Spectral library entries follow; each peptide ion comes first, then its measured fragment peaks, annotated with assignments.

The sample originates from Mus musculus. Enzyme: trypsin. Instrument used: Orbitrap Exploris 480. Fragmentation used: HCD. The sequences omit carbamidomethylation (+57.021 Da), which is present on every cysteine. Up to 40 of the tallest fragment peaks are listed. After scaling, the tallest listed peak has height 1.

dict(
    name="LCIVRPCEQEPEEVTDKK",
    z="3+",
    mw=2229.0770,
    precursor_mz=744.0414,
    mz=[129.1024,131.1181,143.1187,147.1132,201.0875,244.1652,246.1276,257.0971,274.1224,275.2077,299.1730,330.1292,387.2076,473.2482,491.2841,578.7832,642.3862,643.2886,671.2936,692.3691,719.3890,735.3471,735.8397,800.3513,872.9216,899.4200,922.4479,945.4893,959.3983,969.9968,970.4844,978.9901,1012.4875,1028.5070,1059.0195,1059.5020,1074.5210,1156.5656,1188.5148,1285.5964],
    relInt=[0.14,0.35,0.13,0.15,0.09,0.09,0.21,0.12,0.52,0.20,0.09,0.16,0.12,0.42,0.10,0.09,0.13,0.12,0.12,0.11,0.08,0.09,0.09,0.08,0.12,0.09,0.38,0.67,0.09,0.08,0.17,1.00,0.14,0.09,0.33,0.64,0.08,0.11,0.12,0.25],
    annotation=["y1-H2O","","","y1","","","a2","","b2","y2","","","b3","y8^2","y4","b9^2","b5","","internal PEEVTD","","y6","","","","y14^2","","y15^2","y8","","y16-H2O^2","y16-NH3^2","y16^2","","b8","y17^2","","y9","b9","","b10"]
)
P(correct): 90%

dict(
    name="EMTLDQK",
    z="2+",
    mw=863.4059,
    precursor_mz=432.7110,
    mz=[110.0713,127.0504,127.0866,129.1023,130.0865,136.0757,143.1181,147.1130,167.0816,173.0560,175.1191,185.0924,187.1441,215.0844,215.1389,218.1501,233.0950,243.0807,250.1186,255.1458,257.1620,258.1444,272.1717,275.1714,312.1305,344.1264,390.1984,411.2074,416.6909,428.2623,460.2774,503.2833,571.3112,583.2492,589.3209,604.3310,614.3273,662.3354,713.3968,752.3646],
    relInt=[0.57,0.57,0.27,0.73,0.34,0.76,0.25,0.61,1.00,0.27,0.39,0.43,0.27,0.24,0.30,0.27,0.59,0.19,0.47,0.21,0.26,0.54,0.52,0.50,0.23,0.30,0.76,0.45,0.38,0.55,0.32,0.45,0.19,0.20,0.45,0.98,0.68,0.19,0.41,0.26],
    annotation=["","","","y1-H2O","y1-NH3","","","y1","","","","","","","","","a2","b2-H2O","","","y2-H2O","y2-NH3","","y2","","b3-H2O","y3","","","","","y4","","","","y5","","","",""]
)
P(correct): 99%

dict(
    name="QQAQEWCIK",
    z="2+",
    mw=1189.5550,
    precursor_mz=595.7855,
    mz=[110.0712,120.0810,129.0657,129.1024,130.0863,136.0757,146.0929,147.1129,175.1189,183.1491,200.1041,212.1027,235.1190,240.0968,260.1970,311.1363,385.7190,420.2271,437.2529,504.2454,521.7232,536.3203,546.2720,549.6143,567.2504,578.2690,586.2742,586.7798,589.6270,589.9617,606.3087,673.3793,735.3544,770.4333,833.3861,846.3913,863.4220,864.4139,913.3588,934.4471],
    relInt=[0.92,0.12,0.13,0.37,0.17,0.45,0.15,0.30,0.17,0.18,0.17,0.14,0.34,0.39,0.13,0.21,0.23,0.29,0.20,0.22,0.19,0.24,0.23,0.13,0.13,0.20,0.14,1.00,0.25,0.23,0.34,0.23,0.36,0.47,0.14,0.12,0.13,0.11,0.13,0.43],
    annotation=["","","","y1-H2O","y1-NH3","","","y1","","","","","","b2-NH3","y2","b3-NH3","","y3","","","","","","","b5-H2O","","","precursor-H2O^2","","","y4","","y5","","","y6-NH3","","","b7-H2O","y7"]
)
P(correct): 99%

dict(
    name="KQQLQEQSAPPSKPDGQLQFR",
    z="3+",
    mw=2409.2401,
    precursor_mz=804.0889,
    mz=[129.1022,240.1346,257.1610,313.1885,410.2397,476.7499,480.7487,481.2628,485.7535,544.7982,626.3608,636.8394,676.3621,676.8589,685.3646,720.8839,748.4111,755.3986,755.7216,798.0908,798.4183,832.4365,892.9496,893.4627,956.9825,957.4819,960.4908,970.4932,1013.5259,1023.5258,1024.5088,1041.5320,1069.0466,1077.5599,1141.5739,1175.6218,1272.6801,1273.6663,1369.7224,1371.7581],
    relInt=[0.30,0.04,0.05,0.05,0.32,0.04,0.08,0.06,0.04,0.04,0.05,0.07,0.04,0.05,1.00,0.07,0.16,0.10,0.07,0.06,0.21,0.04,0.07,0.04,0.07,0.09,0.69,0.07,0.13,0.08,0.13,0.48,0.05,0.14,0.09,0.06,0.16,0.14,0.20,0.04],
    annotation=["","b2-NH3","b2","internal PSK","internal PPSK","b8-H2O^2","y8^2","","b8^2","y9^2","b5","y11^2","y12-H2O^2","y12-NH3^2","y12^2","y13^2","y6","b6","","precursor-H2O^3","precursor-NH3^3","","y16^2","","y17^2","y17^2 M+1","y8","b8","y18^2","b9-H2O","b9-NH3","b9","y19-NH3^2","y19^2","y20^2","y10","y11","","y12",""]
)
P(correct): 99%

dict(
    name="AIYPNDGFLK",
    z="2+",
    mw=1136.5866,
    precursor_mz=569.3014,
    mz=[110.0713,120.0807,129.1023,136.0757,141.1021,147.1131,157.1334,159.0917,169.0971,185.1287,219.1494,304.1664,335.1728,370.6904,395.7083,406.2275,409.2183,420.2245,464.2840,469.7582,477.2408,508.2876,511.2765,607.3544,668.4456,690.3932,693.3583,708.4016,730.4057,740.3633,789.4639,790.4084,807.4803,839.4462,853.4590,890.4481,938.5130,953.4733,975.5557,1021.5449],
    relInt=[0.07,0.24,0.08,1.00,0.11,0.08,0.26,0.04,0.18,0.16,0.08,0.04,0.05,0.17,0.16,0.05,0.08,0.18,0.05,0.06,0.11,0.10,0.17,0.08,0.06,0.18,0.06,0.09,0.04,0.07,0.21,0.43,0.12,0.07,0.04,0.06,0.04,0.19,0.04,0.08],
    annotation=["","immonium F","y1-H2O","immonium Y","","y1","a2","","","b2","","","","","y7^2","","","","y4","","y8^2","","","","","","y6","","","","","y7","","","","","","y8","",""]
)
P(correct): 99%